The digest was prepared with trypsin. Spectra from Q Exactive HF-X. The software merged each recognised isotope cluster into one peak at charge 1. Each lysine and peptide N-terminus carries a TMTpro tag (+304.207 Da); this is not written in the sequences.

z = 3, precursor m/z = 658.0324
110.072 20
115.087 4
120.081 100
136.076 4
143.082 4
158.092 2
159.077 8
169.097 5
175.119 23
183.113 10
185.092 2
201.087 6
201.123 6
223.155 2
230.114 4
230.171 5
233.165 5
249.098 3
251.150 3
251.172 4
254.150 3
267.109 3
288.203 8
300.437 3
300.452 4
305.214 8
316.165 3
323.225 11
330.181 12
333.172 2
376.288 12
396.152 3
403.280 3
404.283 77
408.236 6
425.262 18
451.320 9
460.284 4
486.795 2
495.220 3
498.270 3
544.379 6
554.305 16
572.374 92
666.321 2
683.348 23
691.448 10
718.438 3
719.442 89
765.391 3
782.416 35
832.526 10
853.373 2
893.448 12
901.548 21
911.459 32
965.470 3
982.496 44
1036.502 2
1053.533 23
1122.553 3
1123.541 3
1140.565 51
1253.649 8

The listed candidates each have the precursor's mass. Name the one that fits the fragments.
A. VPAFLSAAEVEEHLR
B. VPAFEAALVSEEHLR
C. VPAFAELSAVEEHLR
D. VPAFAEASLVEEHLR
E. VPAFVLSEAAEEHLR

The peptide is VPAFLSAAEVEEHLR (A).

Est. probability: 99%
Identified fragments: 110.072: immonium H; 115.087: int(AA-CO); 120.081: immonium F; 143.082: int(AA); 158.092: y1-NH3; 159.077: int(SA); 169.097: int(PA); 175.119: y1; 183.113: int(LS-H2O); 201.087: int(AE); 201.123: int(LS); 223.155: int(HL-CO); 230.114: int(SAA); 249.098: int(EH-H2O); 251.150: int(HL); 267.109: int(EH); 288.203: y2; 305.214: intact tag; 316.165: int(PAF); 333.172: y5-H2O 2+; 376.288: a1; 396.152: int(EEH); 404.283: b1; 408.236: y3-NH3; 425.262: y3; 495.220: int(VEEH); 544.379: a3; 554.305: y4; 572.374: b3; 666.321: y5-NH3; 683.348: y5; 691.448: a4; 719.442: b4; 765.391: y6-NH3; 782.416: y6; 832.526: b5; 893.448: y7-H2O; 901.548: b6-H2O; 911.459: y7; 965.470: y8-NH3; 982.496: y8; 1036.502: y9-NH3; 1053.533: y9; 1122.553: y10-H2O; 1123.541: y10-NH3; 1140.565: y10; 1253.649: y11